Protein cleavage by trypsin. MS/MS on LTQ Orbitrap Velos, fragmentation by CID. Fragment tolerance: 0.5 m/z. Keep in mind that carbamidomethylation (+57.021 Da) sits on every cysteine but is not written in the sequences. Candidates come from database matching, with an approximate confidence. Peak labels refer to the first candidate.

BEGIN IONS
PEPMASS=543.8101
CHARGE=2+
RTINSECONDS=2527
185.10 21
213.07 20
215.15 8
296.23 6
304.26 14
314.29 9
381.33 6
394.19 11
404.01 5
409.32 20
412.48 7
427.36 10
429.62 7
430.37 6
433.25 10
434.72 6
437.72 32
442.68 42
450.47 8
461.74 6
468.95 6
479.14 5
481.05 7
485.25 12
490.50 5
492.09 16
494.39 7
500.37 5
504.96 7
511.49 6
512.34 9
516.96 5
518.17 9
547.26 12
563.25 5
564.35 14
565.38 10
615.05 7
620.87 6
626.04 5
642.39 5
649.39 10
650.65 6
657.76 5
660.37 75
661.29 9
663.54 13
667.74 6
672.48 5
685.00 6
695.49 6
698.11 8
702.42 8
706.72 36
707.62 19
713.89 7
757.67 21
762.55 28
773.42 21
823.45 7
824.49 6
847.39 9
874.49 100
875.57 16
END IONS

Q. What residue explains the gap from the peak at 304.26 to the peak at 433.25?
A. The residue matching the gap of 128.99 is glutamate (E), residue mass 129.04.

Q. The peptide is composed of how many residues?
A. Number of residues: 9.

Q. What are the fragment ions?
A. y2 +ER at 304.26, y3 +E at 433.25, y4 +N at 547.26, y5 +I at 660.37, y6 +L at 773.42, y7 +T at 874.49, y7++ at 437.72, y8++ +I at 494.39, b2 +VI at 213.07, b3 +T at 314.29, b4 +L at 427.36, y5-H2O at 642.39, b3-H2O at 296.23, b4-H2O at 409.32, a2 at 185.10, y5 M+1 at 661.29, y7 M+1 at 875.57

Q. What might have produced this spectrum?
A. VITLINEER
Estimated probability: 0.99